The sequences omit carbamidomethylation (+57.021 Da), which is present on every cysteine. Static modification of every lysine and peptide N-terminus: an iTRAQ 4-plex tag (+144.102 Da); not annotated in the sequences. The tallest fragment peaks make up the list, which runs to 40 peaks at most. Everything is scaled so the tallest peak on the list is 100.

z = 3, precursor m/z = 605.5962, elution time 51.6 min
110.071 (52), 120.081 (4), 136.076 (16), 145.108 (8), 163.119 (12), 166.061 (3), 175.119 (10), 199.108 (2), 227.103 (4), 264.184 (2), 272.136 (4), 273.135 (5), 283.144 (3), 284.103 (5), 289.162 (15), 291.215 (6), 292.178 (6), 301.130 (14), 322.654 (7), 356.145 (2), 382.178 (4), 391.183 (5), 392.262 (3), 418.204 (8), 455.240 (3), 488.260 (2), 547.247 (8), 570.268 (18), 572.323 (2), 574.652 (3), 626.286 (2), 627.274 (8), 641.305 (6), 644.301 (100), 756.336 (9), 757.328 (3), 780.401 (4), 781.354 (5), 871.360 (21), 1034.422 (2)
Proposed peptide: FYDADDYHPEENR (prob. 0.99)
Chemical formula: C77[13C]3H107N20[15N]O28
Theoretical neutral mass: 1813.7665 Da
Precursor mass error: +0.1 ppm
Matched intensity: 89%
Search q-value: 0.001
From protein: Probable gluconokinase (IDNK, Q5T6J7)
Protein positions: 32-44
Neutral mass: 1813.767 Da
Residues the ladder does not order: none
What each peak is: imm. H (110.071), imm. F (120.081), imm. Y (136.076), tag ion (145.108), y1 (175.119), int PE-28 (199.108), int PE (227.103), a1 (264.184), y2-17 (272.136), int YH-28 (273.135), y2 (289.162), b1 (292.178), int YH (301.130), y5^2+ (322.654), int PEE (356.145), y6-18^2+ (382.178), y6^2+ (391.183), y3 (418.204), b2 (455.240), y4 (547.247), b3 (570.268), y5-18 (626.286), y5-17 (627.274), b4 (641.305), y5 (644.301), b5 (756.336), b5 iso1 (757.328), y6 (781.354), b6 (871.360), b7 (1034.422)

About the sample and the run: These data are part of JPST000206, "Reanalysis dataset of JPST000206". This sample is of Homo sapiens origin. Sample conditions: strain: HCT116; material: cells; extract: IMAC phosphopeptide enrichment; itraq mix: metastatic clone (116, 117) and non-metastatic parent clone (114, 115). Enzymatic digestion was performed using trypsin. The mass spectrometer was LTQ Orbitrap Velos.